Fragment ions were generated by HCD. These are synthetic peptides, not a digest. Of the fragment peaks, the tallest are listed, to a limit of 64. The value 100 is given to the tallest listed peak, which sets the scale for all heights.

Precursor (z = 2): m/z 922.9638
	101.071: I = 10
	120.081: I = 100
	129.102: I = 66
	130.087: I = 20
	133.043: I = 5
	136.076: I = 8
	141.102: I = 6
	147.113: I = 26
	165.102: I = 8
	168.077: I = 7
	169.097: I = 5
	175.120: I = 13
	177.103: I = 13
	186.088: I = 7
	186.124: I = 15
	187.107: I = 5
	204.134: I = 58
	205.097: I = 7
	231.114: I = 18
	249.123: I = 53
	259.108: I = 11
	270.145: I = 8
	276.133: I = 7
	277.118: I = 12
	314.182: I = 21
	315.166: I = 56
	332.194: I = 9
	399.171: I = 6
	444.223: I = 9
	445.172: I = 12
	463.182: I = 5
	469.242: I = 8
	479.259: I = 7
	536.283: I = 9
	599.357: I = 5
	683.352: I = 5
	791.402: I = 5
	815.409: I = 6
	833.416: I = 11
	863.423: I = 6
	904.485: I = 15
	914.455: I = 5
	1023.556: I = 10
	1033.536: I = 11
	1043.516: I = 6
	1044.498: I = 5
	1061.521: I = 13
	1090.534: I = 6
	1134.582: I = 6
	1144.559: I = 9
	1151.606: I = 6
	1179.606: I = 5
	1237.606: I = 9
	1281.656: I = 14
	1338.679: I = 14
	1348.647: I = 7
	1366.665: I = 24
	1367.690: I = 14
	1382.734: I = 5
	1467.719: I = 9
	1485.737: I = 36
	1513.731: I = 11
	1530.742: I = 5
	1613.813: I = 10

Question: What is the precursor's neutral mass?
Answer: 1843.913 Da, from (m/z − 1.00728) × 2.

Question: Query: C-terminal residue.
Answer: Lysine (K).

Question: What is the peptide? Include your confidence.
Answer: EFADLTRVETFGFQGK
Confidence: 0.99
Also possible: none close

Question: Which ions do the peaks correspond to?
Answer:
101.071 → immonium Q
120.081 → immonium F
129.102 → y1-H2O
130.087 → y1-NH3
147.113 → y1
177.103 → internal FG-CO
186.088 → internal QG
186.124 → y2-H2O
187.107 → y2-NH3
204.134 → y2
205.097 → internal FG
249.123 → a2
259.108 → b2-H2O
276.133 → internal FQ
277.118 → b2
314.182 → y3-H2O
315.166 → y3-NH3
332.194 → y3
445.172 → b4-H2O
463.182 → b4
479.259 → y4
536.283 → y5
683.352 → y6
815.409 → b7-H2O
833.416 → b7
914.455 → precursor-NH3^2
1033.536 → a9
1043.516 → b9-H2O
1044.498 → b9-NH3
1061.521 → b9
1144.559 → b10-H2O
1348.647 → b12-H2O
1366.665 → b12
1382.734 → y12
1485.737 → a13
1513.731 → b13

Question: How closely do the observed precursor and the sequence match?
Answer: m/z (calc) = 922.9625; error = +1.4 ppm.

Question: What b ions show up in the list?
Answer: b2, b4, b7, b9, b12 and b13.

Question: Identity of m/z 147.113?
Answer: m/z: 147.113 | Ion: y1 | Description: the last residue (K), charge 1+